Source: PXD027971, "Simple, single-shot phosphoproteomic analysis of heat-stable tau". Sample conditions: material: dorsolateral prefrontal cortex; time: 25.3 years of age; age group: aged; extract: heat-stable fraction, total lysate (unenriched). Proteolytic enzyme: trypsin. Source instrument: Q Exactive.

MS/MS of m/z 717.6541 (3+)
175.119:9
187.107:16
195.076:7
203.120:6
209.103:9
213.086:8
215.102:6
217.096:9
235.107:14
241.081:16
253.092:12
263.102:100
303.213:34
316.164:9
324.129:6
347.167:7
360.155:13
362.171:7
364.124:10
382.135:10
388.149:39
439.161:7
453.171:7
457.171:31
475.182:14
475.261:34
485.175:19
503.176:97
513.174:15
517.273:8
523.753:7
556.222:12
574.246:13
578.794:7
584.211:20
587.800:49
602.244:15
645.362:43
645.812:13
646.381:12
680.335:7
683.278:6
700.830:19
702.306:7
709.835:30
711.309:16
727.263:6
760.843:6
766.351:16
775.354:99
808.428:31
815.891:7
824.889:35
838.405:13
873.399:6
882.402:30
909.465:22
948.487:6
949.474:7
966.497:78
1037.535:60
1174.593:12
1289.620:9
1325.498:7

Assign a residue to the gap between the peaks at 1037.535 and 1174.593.
The match is histidine (H): gap 137.058, residue mass 137.059.

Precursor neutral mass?
First m/z − 1.00728, then × 3: 2149.940 Da.

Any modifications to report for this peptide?
Yes, this peptide carries cyclisation to pyroglutamate on the N-terminus.

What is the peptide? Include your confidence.
[Gln->pyro-Glu]-QEFDVMEDHAGTYGLGDRK (very strong)

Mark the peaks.
187.107 -> int DV-28 | 209.103 -> int HA | 213.086 -> a2 | 215.102 -> int DV | 235.107 -> int FD-28 | 241.081 -> b2 | 253.092 -> int DH | 263.102 -> int FD | 303.213 -> y2 | 324.129 -> int DHA | 360.155 -> a3 | 362.171 -> int FDV | 364.124 -> int EDH-18 | 382.135 -> int EDH | 388.149 -> b3 | 453.171 -> int EDHA | 475.182 -> a4 | 475.261 -> y4 | 503.176 -> b4 | 513.174 -> int MEDH | 574.246 -> a5 | 578.794 -> y11-18^2 | 587.800 -> y11^2 | 602.244 -> b5 | 645.362 -> y6 | 700.830 -> y13-18^2 | 709.835 -> y13^2 | 766.351 -> y14-18^2 | 775.354 -> y14^2 | 808.428 -> y7 | 815.891 -> y15-18^2 | 824.889 -> y15^2 | 873.399 -> y16-18^2 | 882.402 -> y16^2 | 948.487 -> y9-18 | 949.474 -> y9-17 | 966.497 -> y9 | 1037.535 -> y10 | 1174.593 -> y11 | 1289.620 -> y12 | 1325.498 -> b12-18

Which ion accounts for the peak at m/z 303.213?
For m/z 303.213, the assignment is y2: the last 2 residues (RK), charge 1+.